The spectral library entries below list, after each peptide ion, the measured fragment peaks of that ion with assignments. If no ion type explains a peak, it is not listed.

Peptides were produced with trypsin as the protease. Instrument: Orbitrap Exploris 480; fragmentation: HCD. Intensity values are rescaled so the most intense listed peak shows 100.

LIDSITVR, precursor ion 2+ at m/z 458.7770
173.129;4 [int. SI-CO],
175.119;24 [y1],
197.129;4 [int. IT-H2O],
199.181;52 [a2],
201.124;4 [int. SI],
215.139;9 [int. IT],
227.176;8 [b2],
229.119;7 [int. ID],
358.208;5 [y3-NH3],
375.234;6 [y3],
417.197;3 [int. DSIT],
488.320;4 [y4],
575.351;28 [y5],
672.365;5 [y6-H2O],
690.378;100 [y6],
803.461;15 [y7]
How sure: 0.99

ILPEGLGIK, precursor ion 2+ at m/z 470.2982
129.102;14 [y1-H2O],
130.086;4 [y1-NH3],
147.113;10 [y1],
183.149;5 [int. LP-CO],
199.180;18 [a2],
211.144;3 [int. LP],
227.175;7 [b2],
244.165;100 [y5(2+)],
317.219;2 [y3],
357.213;6 [y7(2+)],
454.230;2 [int. PEGLG],
487.324;3 [y5],
616.367;3 [y6],
713.419;11 [y7]
How sure: 0.98